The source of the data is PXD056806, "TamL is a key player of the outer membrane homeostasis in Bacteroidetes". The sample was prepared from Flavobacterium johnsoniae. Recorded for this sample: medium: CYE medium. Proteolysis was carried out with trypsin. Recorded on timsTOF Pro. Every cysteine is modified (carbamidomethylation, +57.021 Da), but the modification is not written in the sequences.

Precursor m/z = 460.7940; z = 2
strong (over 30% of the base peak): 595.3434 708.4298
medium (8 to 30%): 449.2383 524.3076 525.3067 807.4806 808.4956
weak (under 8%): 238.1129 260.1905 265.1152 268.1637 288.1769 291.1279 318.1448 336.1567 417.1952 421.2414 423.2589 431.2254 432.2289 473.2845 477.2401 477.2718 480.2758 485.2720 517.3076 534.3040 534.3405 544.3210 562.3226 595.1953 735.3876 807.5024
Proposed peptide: LVLATYIK (confidence 0.50) or LVLATYLK (confidence 0.50)
Identified fragments, taking the likeliest candidate: 318.1448: ATY-H2O internal, 336.1567: ATY internal, 423.2589: y3, 449.2383: LATY internal, 524.3076: y4, 595.3434: y5, 708.4298: y6, 807.5024: y7